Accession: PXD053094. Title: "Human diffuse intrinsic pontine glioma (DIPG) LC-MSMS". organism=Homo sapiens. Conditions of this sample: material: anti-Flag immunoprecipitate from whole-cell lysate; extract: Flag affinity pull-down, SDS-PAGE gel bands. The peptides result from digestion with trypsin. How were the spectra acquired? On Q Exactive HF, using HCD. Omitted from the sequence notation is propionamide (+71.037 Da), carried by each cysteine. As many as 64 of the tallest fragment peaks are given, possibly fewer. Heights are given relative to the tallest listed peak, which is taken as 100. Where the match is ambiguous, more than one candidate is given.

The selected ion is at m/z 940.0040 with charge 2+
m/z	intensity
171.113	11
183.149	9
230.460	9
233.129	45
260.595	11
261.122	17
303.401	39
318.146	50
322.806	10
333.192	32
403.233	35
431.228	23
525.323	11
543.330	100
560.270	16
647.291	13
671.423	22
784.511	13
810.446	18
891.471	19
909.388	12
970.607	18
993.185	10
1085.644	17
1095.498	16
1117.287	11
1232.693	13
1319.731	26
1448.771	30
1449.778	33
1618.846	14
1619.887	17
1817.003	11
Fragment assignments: [(333.19, "y2 +WK"), (543.33, "y4 +PL"), (671.42, "y5 +K"), (784.51, "y6 +L"), (970.61, "y8 +SV"), (1085.64, "y9 +D"), (1232.69, "y10 +F"), (1319.73, "y11 +S"), (1448.77, "y12 +E"), (891.47, "y15²⁺ +YGI"), (261.12, "b2 +PY"), (318.15, "b3 +G"), (431.23, "b4 +I"), (560.27, "b5 +E"), (647.29, "b6 +S"), (909.39, "b8 +FD"), (1095.50, "b10 +SV"), (233.13, "a2"), (403.23, "a4"), (171.11, "internal GI"), (1449.78, "y12 isotope")]
Hits: {"PYGIESFDSVLKPLWK": "99%"}
PTMs: none
Molecular formula: C91H135N19O24
Monoisotopic mass: 1877.9927 Da
Intensity explained: 77%
Bonds covered: 12 of 15
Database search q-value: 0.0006
Protein: Splicing factor 3B subunit 1 (SF3B1, O75533)
Location: 718-733
Organism: Homo sapiens
Observed mass: 1877.993 Da
Termini: one end was not made by the enzyme